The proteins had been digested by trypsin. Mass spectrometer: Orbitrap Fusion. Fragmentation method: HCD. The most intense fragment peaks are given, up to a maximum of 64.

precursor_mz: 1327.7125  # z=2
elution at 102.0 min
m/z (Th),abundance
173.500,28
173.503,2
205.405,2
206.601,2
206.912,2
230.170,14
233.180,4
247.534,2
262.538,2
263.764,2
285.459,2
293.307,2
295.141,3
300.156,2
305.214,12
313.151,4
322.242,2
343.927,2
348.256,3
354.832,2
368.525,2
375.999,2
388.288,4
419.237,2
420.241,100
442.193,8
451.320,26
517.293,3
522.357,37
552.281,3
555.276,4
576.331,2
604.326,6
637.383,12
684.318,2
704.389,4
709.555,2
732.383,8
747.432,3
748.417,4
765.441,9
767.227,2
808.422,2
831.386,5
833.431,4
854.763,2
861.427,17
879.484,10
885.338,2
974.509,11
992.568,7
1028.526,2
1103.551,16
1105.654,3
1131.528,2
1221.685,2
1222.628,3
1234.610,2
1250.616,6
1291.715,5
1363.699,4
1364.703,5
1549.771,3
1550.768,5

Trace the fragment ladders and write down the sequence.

The precursor m/z of 1327.7125 at charge 2+ translates to a neutral mass of 2653.410 Da.

y series read C-terminus first; origin at water plus a proton (19.018):
y1 451.320: +432.302 = K(+304.21)
y2 522.357: +71.037 = A
y3 637.383: +115.026 = D
y4 765.441: +128.058 = Q
y5 879.484: +114.043 = N
y6 992.568: +113.084 = L/I
y7 1105.654: +113.086 = L/I
y ion 1291.715: +186.061 = perhaps W, or A + D, or E + G (order unknown)
Step from the last y ion to MH+: 1362.70 = an unassigned stretch

b fragments, read from the N-terminus, starting with one proton (1.007):
b1 420.241: +419.234 = D with the terminal +304.21
b2 517.293: +97.052 = P
b3 604.326: +87.033 = S
b4 732.383: +128.057 = Q
b5 861.427: +129.044 = E
b6 974.509: +113.082 = L/I
b7 1103.551: +129.042 = E
b8 1250.616: +147.065 = F
b9 1363.699: +113.083 = L/I
b ion 1549.771: +186.072 = perhaps W, or A + D, or E + G (order unknown)

Result: (+304.21)-DPSQELEFL[186.072 Da]LLNQDAK(+304.21), incomplete where a mass is shown. Any L could be I.

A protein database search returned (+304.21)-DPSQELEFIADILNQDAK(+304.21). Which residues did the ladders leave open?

AD weighs 186.064, for the gap of 186.072.
Peptide mass: 2653.410 Da (calculated).

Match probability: 99%
Ions assigned:
ion	m/z
b1	420.241
y2	522.357
y1	451.320
b5	861.427
b7	1103.551
y3	637.383
cleaved tag	305.214
b6	974.509
y5	879.484
y4	765.441
PSQE internal	442.193
b4	732.383
y6	992.568
b3	604.326
b8	1250.616
y9	1291.715
b9 isotope	1364.703
b11 isotope	1550.768
PSQ internal	313.151
PSQEL internal	555.276
b9	1363.699
a5	833.431
y4-NH3	748.417
a4	704.389
y7	1105.654
PSQ-H2O internal	295.141
b2	517.293
b11	1549.771
y4-H2O	747.432
a8	1222.628
a3	576.331
PSQELE internal	684.318
IAD internal	300.156